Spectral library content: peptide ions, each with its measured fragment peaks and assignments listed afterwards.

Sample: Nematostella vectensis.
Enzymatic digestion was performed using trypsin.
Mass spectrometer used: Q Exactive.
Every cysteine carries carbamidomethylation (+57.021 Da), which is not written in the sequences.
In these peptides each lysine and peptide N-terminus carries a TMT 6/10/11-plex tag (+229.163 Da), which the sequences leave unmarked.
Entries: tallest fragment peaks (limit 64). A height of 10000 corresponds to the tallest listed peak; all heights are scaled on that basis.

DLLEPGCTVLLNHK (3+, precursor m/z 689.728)
102.055, 455 = immonium E; 110.071, 1948 = immonium H; 120.081, 645; 133.043, 1127 = immonium C(cam); 136.075, 435
153.065, 522; 155.081, 1095 = int PG; 171.076, 338; 172.107, 853; 175.118, 967
176.159, 321; 199.180, 346 = int LL-CO; 201.122, 367 = int TV; 224.102, 873; 227.175, 246 = int LL
230.169, 3589 = cleaved tag; 248.180, 291; 252.108, 281 = int NH; 281.123, 246; 287.116, 863
307.139, 1683; 315.111, 767 = int PGC; 325.149, 817; 345.196, 928 = b1; 376.274, 4304 = y1
398.147, 1015; 416.158, 444 = int PGCT; 430.285, 280 = a2; 458.279, 1250 = b2; 487.232, 235
497.216, 231; 513.333, 4568 = y2; 543.368, 254 = a3; 571.363, 2583 = b3; 593.323, 1298
610.348, 1394 = y3-NH3; 626.354, 429; 627.375, 4426 = y3; 638.341, 243; 672.411, 612 = a4
699.400, 224; 700.405, 10000 = b4; 723.432, 926 = y4-NH3; 740.458, 2891 = y4; 797.457, 416 = b5
836.520, 641 = y5-NH3; 853.543, 2115 = y5; 854.477, 1498 = b6; 923.501, 707; 952.611, 353 = y6
986.514, 266 = a7; 1006.536, 379; 1014.508, 732 = b7; 1024.547, 571; 1071.532, 238
1077.609, 294; 1097.545, 976 = b8-H2O; 1115.555, 1010 = b8; 1196.613, 377 = b9-H2O; 1214.625, 469 = b9
1221.620, 431; 1327.711, 297 = b10; 1378.755, 1552; 2051.140, 589
ID confidence: 99%

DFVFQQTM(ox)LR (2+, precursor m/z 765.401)
101.071, 404 = immonium Q; 102.055, 127; 104.053, 132 = immonium M; 110.071, 694; 112.087, 271 = immonium R-NH3
115.086, 148; 116.070, 162; 120.081, 662 = immonium F; 136.075, 297; 140.047, 353
156.113, 128; 158.092, 309 = y1-NH3; 158.135, 201; 168.064, 137; 169.133, 125
175.118, 1331 = y1; 176.159, 503; 188.159, 509; 212.102, 147; 230.169, 2825 = cleaved tag
247.196, 130; 248.180, 700; 266.078, 148; 271.175, 221 = y2-NH3; 273.211, 354
276.133, 190; 288.202, 171 = y2; 301.206, 181; 301.243, 212; 307.104, 124
329.238, 156; 345.196, 1188 = b1; 345.223, 909; 354.212, 155; 376.275, 695
429.244, 183; 444.264, 169; 464.270, 321 = a2; 492.264, 633 = b2; 503.264, 122
563.335, 185 = a3; 591.332, 945 = b3; 698.863, 570; 710.405, 128 = a4; 733.402, 995 = p-CH4SO++
738.398, 489 = b4; 758.389, 258; 838.460, 120 = a5; 866.458, 571 = b5; 875.471, 199 = y7-CH4SO
909.500, 185; 975.544, 225; 994.515, 168 = b6; 1056.656, 204; 1121.602, 274 = y9-CH4SO
1122.609, 745; 1179.609, 160; 1237.635, 254; 1291.652, 173; 1308.669, 1072
1372.717, 410; 1422.770, 344; 1448.787, 213; 1466.798, 10000
ID confidence: 99%

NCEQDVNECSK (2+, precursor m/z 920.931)
100.097, 350; 158.129, 489; 173.149, 345; 175.155, 1663; 186.152, 227
188.159, 845; 229.166, 277; 230.169, 10000 = cleaved tag; 247.196, 522; 313.242, 232
316.216, 953 = a1; 330.269, 204; 344.212, 3037 = b1; 376.274, 2583 = y1; 463.306, 2289 = y2
476.247, 1058 = a2; 504.242, 1372 = b2; 605.288, 1281 = a3; 623.336, 3176 = y3; 633.283, 2581 = b3
650.309, 301; 733.347, 600 = a4; 752.377, 1460 = y4; 761.341, 1591 = b4; 778.367, 236
779.350, 309; 804.384, 345; 808.365, 193; 832.369, 188; 849.394, 431 = y5-NH3
859.341, 506 = b5-NH3; 876.367, 8062 = b5; 905.921, 199; 911.923, 2151 = p-H2O++; 947.439, 352 = a6
965.487, 4116 = y6; 975.435, 1929 = b6; 992.461, 253; 1061.489, 175 = a7; 1072.452, 173 = b7-NH3
1080.514, 1553 = y7; 1089.478, 1355 = b7; 1190.534, 473; 1208.573, 1140 = y8; 1218.521, 1592 = b8
1319.599, 194 = y9-H2O; 1337.615, 626 = y9; 1350.556, 267 = a9; 1378.551, 559 = b9; 1465.581, 391 = b10
1483.590, 636; 1497.644, 944 = y10; 1594.663, 345; 1611.685, 927; 1648.694, 221
1649.677, 173; 1665.716, 403; 1666.701, 1323; 1683.726, 5557; 1731.832, 3125
1749.846, 970; 1794.846, 252; 1805.813, 359; 1823.822, 5723
ID confidence: 99%

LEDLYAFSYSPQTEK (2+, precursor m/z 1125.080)
101.070, 255 = immonium Q; 110.070, 1062; 120.079, 732 = immonium F; 136.074, 905 = immonium Y; 138.053, 550
140.045, 1752; 158.134, 472; 164.045, 410; 168.063, 591; 171.074, 253
175.117, 797; 176.157, 1808; 188.157, 854; 204.084, 505; 226.116, 453 = int PQ
229.164, 303; 230.167, 10000 = cleaved tag; 248.178, 605; 307.101, 623; 313.240, 254
315.255, 1512 = a1; 343.250, 1957 = b1; 355.191, 327; 369.206, 404; 376.271, 4978 = y1
444.297, 481 = a2; 472.291, 2045 = b2; 487.303, 481 = y2-H2O; 505.311, 1421 = y2; 515.329, 250
587.317, 9805 = b3; 606.358, 2103 = y3; 654.397, 385; 672.406, 542 = a4; 674.341, 416
700.399, 3862 = b4; 717.389, 310 = y4-NH3; 813.458, 390 = y5-H2O; 831.467, 6533 = y5; 835.468, 1371 = a5
863.460, 4817 = b5; 906.499, 450 = a6; 918.499, 2827 = y6; 934.496, 3794 = b6; 1053.569, 515 = a7
1081.562, 3257 = b7; 1103.070, 269; 1150.582, 1340 = b8-H2O; 1168.591, 3264 = b8; 1313.648, 1083 = b9-H2O
1315.656, 1858 = y9; 1331.643, 631; 1386.692, 1608 = y10; 1390.683, 257 = a10; 1400.669, 434 = b10-H2O
1418.688, 1696 = b10; 1549.757, 891 = y11; 1662.833, 1206 = y12; 1777.853, 518 = y13; 1906.911, 280 = y14
2073.990, 378; 2091.015, 624; 2092.015, 1415; 2231.126, 1223
ID confidence: 99%

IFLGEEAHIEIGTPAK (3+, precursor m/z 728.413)
102.054, 488 = immonium E; 110.070, 10000 = immonium H; 120.079, 1952 = immonium F; 136.074, 456; 140.046, 364
146.079, 303; 158.134, 322; 174.074, 190; 175.117, 619; 176.158, 410
181.106, 253 = int AH-CO; 187.069, 238 = int GE; 188.157, 193; 209.101, 309 = int AH; 214.083, 313
223.152, 399 = int HI-CO; 230.167, 2954 = cleaved tag; 243.131, 219 = int IE; 245.147, 249; 248.178, 735
251.147, 225 = int HI; 270.105, 188; 273.141, 384; 315.256, 196 = a1; 343.250, 757 = b1
447.308, 296 = y2; 459.755, 478; 485.226, 185; 490.317, 359 = b2; 522.308, 354
523.339, 635; 543.357, 217; 544.359, 3467 = y3; 556.273, 525; 583.812, 244
603.399, 530 = b3; 633.822, 452; 645.405, 569 = y4; 654.376, 192; 660.419, 457 = b4
684.416, 246 = y5-H2O; 702.426, 2146 = y5; 751.428, 513; 789.460, 935 = b5; 815.508, 793 = y6
918.501, 2058 = b6; 926.540, 378 = y7-H2O; 944.549, 1611 = y7; 961.543, 313 = a7; 989.539, 3928 = b7
1057.637, 397 = y8; 1063.680, 678; 1068.510, 408; 1098.600, 1558 = a8; 1126.596, 3979 = b8
1126.799, 2195; 1167.575, 600; 1194.612, 244; 1239.679, 764 = b9; 1368.719, 1931 = b10
1515.829, 413; 1616.880, 373; 1699.917, 351; 1846.977, 203
ID confidence: 99%